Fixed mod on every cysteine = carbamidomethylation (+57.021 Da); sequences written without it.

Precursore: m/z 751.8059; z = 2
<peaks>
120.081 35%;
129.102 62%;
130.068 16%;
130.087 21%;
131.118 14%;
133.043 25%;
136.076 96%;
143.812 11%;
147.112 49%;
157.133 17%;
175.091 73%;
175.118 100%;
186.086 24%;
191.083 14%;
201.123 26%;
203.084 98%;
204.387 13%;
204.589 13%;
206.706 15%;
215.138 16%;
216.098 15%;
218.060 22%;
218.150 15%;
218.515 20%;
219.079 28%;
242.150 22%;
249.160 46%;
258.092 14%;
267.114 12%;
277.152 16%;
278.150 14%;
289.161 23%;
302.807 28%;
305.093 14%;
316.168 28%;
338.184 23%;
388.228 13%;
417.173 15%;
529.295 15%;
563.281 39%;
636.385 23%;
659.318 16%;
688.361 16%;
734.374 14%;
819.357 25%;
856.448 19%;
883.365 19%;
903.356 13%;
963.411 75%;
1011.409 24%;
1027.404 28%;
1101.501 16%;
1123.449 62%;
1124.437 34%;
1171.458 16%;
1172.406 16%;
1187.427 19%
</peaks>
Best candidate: MAICGSCGM[Oxidation]MVNR
Conf.: 0.50
Competing matches: MAICGSCGMM[Oxidation]VNR, probability 0.45
From protein: Succinate dehydrogenase iron-sulfur subunit (frdB, B4EWY6)
Protein positions: 57-69
Protein's organism: Proteus mirabilis
Measured neutral mass: 1501.597 Da
Peak labels for the first candidate:
m/z 133.043: C(cam) immonium
m/z 175.091: a2
m/z 175.118: y1
m/z 203.084: b2
m/z 289.161: y2
m/z 316.168: b3
m/z 388.228: y3
m/z 819.357: y7-CH4SO
m/z 883.365: y7
m/z 963.411: y9-CH4SO
m/z 1027.404: y9
m/z 1187.427: y10

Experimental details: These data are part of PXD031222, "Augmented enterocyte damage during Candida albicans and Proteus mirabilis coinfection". Organisms in this study: Candida albicans and Proteus mirabilis HI4320. The sample: strain: HI4320; medium: KBM cell culture medium; treatment: none (unconditioned medium); time: 5 h. Protease used: trypsin. Mass spectrometer used: Q Exactive HF.